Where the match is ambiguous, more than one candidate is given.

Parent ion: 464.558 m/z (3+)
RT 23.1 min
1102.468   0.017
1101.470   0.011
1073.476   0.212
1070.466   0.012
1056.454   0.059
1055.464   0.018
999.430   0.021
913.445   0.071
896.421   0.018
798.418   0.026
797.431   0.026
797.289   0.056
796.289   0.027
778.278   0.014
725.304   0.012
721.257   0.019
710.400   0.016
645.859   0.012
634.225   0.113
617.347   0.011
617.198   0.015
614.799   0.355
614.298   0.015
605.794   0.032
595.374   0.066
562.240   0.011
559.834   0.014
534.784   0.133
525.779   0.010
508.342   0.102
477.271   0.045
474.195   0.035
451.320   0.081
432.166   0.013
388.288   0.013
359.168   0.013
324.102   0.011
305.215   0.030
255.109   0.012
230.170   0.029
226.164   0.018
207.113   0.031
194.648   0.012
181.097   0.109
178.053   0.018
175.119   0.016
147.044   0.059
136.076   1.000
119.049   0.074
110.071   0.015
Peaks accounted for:
451.320  y1
226.164  y1^2+
508.342  y2
595.374  y3
710.400  y4
797.431  y5
477.271  y6^2+
534.784  y7^2+
614.799  y8^2+
324.102  b2
797.289  b6
525.779  y7-H2O^2+
605.794  y8-H2O^2+
359.168  int(DRS)
432.166  int(C[+57.0215]DR)
474.195  int(DRSD)
136.076  immonium Y
305.215  intact tag
Best hit: YC[+57.0215]DRSDSGK[+304.2071] (almost certain)
Modifications: carbamidomethylation on C2 and a TMTpro tag on K9
Formula: C50[13C]7H91N15[15N]2O21S
Share of listed intensity explained: 65%
Cleavages seen: 8 of 8
Protein's organism: Mus musculus
Measured neutral mass: 1390.652 Da

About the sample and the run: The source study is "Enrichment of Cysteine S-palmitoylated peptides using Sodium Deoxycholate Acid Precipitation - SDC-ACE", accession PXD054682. The study's record names Acyrthosiphon pisum and Mus musculus. Carbonate membrane enrichment, NEM blocking of free cysteines, Lys-C/trypsin digestion, TMTpro labelling, SDC acid precipitation, DTT de-palmitoylation and iodoacetamide alkylation, high-pH RP fractionation into 20 fractions; nanoLC C18, Orbitrap Exploris 480, HCD. Experimental condition: material: tissue membrane protein fraction (pooled TMT mix of six tissues); tmt channels: kidney, heart, brain, liver, brown adipose tissue, white adipose tissue (2 replicates each), tissue mixture; extract: SDC-ACE enriched de-palmitoylated peptides; method: TMTpro labelling, high pH RP fractionation, Orbitrap Exploris 480, HCD; fraction: high pH fraction 05. Proteolytic enzyme: trypsin. Ions fragmented via HCD.